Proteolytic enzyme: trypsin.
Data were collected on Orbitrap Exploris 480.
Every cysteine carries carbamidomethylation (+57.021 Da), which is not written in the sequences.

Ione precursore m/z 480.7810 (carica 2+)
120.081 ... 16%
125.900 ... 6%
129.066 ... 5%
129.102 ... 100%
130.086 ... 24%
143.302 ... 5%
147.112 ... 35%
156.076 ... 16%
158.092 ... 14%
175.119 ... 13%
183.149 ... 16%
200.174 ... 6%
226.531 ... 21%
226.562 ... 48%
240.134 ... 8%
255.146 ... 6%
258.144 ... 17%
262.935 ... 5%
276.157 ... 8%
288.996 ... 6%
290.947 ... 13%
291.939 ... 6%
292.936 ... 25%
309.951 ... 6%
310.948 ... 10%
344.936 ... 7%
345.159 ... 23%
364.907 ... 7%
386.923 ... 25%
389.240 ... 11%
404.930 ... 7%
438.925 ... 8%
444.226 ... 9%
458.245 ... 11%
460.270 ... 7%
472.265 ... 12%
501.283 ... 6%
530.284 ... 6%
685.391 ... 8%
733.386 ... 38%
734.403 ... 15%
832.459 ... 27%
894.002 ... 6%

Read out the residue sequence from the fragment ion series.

The precursor has m/z 480.7810 and charge 2+, which gives a neutral mass of 959.547 Da.

y ladder from the C-terminus, baseline water + proton = 19.018:
y1 147.112: +128.094 = K
y2 276.157: +129.045 = E
y3 389.240: +113.083 = L/I
y4 460.270: +71.030 = A
y6 733.386: +273.116 = a gap that could be C(+57.02) + L/I, or S + W
y7 832.459: +99.073 = V
Mass difference, last y ion to MH+: 128.10 = K

The steps fix KV[273.116]ALEK, where a mass stands for residues that they leave open. I and L are not distinguished.

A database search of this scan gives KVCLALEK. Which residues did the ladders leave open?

273.116 Da is C(cam)L, whose residues add up to 273.115.
Total: 959.547 Da calculated, 959.547 Da from the precursor.

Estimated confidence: almost certain, 99%
Identified fragments:
147.112 y(1)
276.157 y(2)
389.240 y(3)
460.270 y(4)
733.386 y(6)
832.459 y(7)
501.283 b(4)
129.102 y(1)-H2O
130.086 y(1)-NH3
258.144 y(2)-H2O
200.174 a(2)
472.265 precursor-NH3++
345.159 CLA internal
444.226 VCLA internal
458.245 CLAL internal